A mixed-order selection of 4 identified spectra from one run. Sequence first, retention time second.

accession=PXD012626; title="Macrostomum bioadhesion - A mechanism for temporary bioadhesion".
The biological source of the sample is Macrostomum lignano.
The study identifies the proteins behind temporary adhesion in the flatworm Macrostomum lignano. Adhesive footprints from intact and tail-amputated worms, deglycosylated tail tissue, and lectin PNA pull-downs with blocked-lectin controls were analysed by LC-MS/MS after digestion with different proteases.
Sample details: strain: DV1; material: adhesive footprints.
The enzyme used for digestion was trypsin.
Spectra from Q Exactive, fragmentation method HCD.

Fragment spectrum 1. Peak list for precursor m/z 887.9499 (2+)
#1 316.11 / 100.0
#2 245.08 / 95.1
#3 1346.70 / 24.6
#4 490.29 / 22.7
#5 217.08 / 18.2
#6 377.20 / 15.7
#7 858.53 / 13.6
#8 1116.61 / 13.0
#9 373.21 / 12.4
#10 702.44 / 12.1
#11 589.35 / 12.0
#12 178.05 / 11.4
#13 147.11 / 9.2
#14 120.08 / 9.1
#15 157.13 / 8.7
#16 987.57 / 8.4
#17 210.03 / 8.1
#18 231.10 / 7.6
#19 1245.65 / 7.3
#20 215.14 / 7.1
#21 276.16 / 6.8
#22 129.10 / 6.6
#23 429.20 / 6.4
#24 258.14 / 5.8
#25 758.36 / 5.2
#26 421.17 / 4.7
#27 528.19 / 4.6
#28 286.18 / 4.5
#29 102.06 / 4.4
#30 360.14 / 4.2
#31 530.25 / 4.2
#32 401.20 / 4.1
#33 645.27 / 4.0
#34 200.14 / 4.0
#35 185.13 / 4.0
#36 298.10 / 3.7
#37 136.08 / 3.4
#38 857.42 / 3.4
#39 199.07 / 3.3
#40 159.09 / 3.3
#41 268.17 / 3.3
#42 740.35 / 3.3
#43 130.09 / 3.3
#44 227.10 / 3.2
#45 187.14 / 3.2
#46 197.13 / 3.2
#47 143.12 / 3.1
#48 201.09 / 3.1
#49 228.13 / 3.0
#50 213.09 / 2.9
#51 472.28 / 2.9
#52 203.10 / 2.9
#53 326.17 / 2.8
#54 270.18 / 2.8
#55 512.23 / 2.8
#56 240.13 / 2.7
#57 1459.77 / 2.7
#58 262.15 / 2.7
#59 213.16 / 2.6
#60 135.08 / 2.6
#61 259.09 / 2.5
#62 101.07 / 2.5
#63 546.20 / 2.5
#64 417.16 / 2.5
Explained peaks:
102.06 → imm E
129.10 → y1-H2O
130.09 → y1-NH3
147.11 → y1
157.13 → internal AI-CO
185.13 → internal AI
187.14 → internal IT-CO
197.13 → internal IT-H2O
201.09 → internal EA
203.10 → internal TE-CO
213.09 → internal TE-H2O
213.16 → internal VL
215.14 → internal IT
217.08 → a2
231.10 → internal TE
245.08 → b2
258.14 → y2-H2O
259.09 → internal EE
268.17 → internal AIT-H2O
270.18 → internal GVL
276.16 → y2
286.18 → internal AIT
298.10 → b3-H2O
316.11 → b3
360.14 → internal TEE
377.20 → y3
401.20 → a4
429.20 → b4
472.28 → y4-H2O
490.29 → y4
512.23 → b5-H2O
530.25 → b5
589.35 → y5
702.44 → y6
858.53 → y8
987.57 → y9
1116.61 → y10
1245.65 → y11
1346.70 → y12
1459.77 → y13
Peptide candidates:
- DEAITEEEGVLVLTEK [almost certain, 99%]
Recorded at 40.3 min

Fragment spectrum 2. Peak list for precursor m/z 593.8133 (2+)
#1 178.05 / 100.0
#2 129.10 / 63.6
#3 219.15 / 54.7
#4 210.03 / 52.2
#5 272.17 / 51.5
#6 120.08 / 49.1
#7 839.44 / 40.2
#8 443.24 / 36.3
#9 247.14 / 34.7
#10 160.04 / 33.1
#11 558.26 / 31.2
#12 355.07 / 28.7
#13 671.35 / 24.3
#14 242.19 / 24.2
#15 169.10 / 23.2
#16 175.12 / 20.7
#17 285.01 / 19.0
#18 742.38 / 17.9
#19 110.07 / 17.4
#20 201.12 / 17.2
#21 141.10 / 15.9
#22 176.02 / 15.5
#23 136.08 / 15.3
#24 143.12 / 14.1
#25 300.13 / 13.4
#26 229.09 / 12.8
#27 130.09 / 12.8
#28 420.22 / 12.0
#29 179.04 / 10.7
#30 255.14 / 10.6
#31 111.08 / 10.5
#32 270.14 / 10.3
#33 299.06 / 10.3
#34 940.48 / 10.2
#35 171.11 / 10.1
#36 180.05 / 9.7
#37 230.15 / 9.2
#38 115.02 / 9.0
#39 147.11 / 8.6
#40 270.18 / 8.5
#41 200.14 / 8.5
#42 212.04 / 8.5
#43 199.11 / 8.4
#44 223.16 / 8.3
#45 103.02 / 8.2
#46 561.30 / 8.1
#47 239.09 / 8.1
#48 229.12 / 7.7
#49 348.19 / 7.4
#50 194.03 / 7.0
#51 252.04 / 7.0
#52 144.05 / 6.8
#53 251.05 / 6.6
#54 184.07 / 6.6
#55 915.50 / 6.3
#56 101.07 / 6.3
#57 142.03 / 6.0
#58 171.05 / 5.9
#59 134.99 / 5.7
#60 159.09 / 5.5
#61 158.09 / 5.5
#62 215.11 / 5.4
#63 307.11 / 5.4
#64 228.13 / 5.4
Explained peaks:
120.08 → imm F
158.09 → y1-NH3
175.12 → y1
219.15 → a2
247.14 → b2
255.14 → y2-NH3
270.14 → internal TPA
272.17 → y2
348.19 → b3
420.22 → y8++
443.24 → y4
558.26 → y5
671.35 → y6
742.38 → y7
839.44 → y8
940.48 → y9
Peptide candidates:
- FVTPALN[+0.9840]GNPR [almost certain, 98%]
Recorded at 30.6 min

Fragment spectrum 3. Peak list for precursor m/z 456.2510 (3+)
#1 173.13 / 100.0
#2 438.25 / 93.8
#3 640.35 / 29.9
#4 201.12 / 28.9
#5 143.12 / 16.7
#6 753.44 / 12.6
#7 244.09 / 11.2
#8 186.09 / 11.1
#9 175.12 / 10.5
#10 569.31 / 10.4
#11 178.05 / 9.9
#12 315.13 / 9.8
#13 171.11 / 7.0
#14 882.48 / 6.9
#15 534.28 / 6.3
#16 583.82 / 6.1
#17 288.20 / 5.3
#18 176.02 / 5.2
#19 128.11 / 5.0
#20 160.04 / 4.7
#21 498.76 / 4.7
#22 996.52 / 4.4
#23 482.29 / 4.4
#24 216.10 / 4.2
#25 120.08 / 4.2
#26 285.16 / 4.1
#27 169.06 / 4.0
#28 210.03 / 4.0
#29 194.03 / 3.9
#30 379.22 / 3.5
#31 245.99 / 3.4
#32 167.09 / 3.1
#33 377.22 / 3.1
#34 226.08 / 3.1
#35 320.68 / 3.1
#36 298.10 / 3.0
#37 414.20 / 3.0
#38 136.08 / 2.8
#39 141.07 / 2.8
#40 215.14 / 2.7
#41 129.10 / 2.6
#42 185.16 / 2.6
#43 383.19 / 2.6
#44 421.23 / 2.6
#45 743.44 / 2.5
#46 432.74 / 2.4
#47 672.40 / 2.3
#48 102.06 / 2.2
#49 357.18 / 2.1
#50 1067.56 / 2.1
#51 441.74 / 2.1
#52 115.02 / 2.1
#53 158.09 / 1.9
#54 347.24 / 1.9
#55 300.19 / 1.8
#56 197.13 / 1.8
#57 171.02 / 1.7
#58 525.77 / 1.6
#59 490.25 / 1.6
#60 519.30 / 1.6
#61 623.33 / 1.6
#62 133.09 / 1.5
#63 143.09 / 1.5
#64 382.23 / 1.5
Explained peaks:
102.06 → imm E
143.12 → internal VA-CO
158.09 → y1-NH3
171.11 → internal VA
173.13 → a2
175.12 → y1
186.09 → internal AN
201.12 → b2
216.10 → internal NE-CO
226.08 → internal NE-H2O
244.09 → internal NE
285.16 → internal VAN
288.20 → y2
300.19 → b3
315.13 → internal ANE
320.68 → y5++
357.18 → internal NEI
377.22 → y6++
414.20 → internal VANE
432.74 → y7-H2O++
441.74 → y7++
482.29 → y3
490.25 → y8-NH3++
498.76 → y8++
525.77 → y9-NH3++
534.28 → y9++
569.31 → y4
583.82 → y10++
623.33 → y5-NH3
640.35 → y5
753.44 → y6
882.48 → y7
996.52 → y8
1067.56 → y9
Peptide candidates:
- SLVANEIASH[+57.0215]LR [highly likely, 90%]
Recorded at 34.4 min

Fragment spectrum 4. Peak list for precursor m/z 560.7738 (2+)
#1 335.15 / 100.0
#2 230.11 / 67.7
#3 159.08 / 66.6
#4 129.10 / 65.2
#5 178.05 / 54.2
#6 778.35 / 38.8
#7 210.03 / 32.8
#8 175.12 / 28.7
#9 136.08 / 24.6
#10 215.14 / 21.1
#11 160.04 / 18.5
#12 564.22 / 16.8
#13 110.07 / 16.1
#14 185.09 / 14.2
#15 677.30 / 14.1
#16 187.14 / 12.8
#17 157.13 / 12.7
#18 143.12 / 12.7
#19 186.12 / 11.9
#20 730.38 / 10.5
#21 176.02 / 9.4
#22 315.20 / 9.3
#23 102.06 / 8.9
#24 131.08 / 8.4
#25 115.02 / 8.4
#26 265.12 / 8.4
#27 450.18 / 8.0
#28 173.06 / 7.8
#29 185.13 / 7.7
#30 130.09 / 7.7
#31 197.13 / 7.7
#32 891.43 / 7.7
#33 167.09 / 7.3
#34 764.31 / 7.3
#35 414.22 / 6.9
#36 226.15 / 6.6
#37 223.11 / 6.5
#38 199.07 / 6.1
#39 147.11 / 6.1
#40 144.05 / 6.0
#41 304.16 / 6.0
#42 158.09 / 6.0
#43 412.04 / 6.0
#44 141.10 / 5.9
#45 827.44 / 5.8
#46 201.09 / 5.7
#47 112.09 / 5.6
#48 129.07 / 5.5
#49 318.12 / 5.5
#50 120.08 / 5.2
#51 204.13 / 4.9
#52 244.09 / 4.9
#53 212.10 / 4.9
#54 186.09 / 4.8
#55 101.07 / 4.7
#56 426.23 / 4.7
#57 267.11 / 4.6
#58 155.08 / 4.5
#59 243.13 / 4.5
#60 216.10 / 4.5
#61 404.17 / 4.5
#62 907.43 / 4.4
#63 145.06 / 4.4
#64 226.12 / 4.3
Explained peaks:
101.07 → internal GA-CO
112.09 → imm R-NH3
129.07 → internal GA
131.08 → a2
157.13 → internal AI-CO
158.09 → y1-NH3
159.08 → b2
175.12 → y1
185.13 → internal AI
187.14 → internal IT-CO
197.13 → internal IT-H2O
212.10 → b3-H2O
215.14 → internal IT
230.11 → b3
318.12 → y2-NH3
335.15 → y2
426.23 → b5-H2O
450.18 → y3
564.22 → y4
677.30 → y5
778.35 → y6
891.43 → y7
Peptide candidates:
- TGAITLNN[+0.9840]C[+57.0215]R [almost certain, 99%]
Recorded at 25.1 min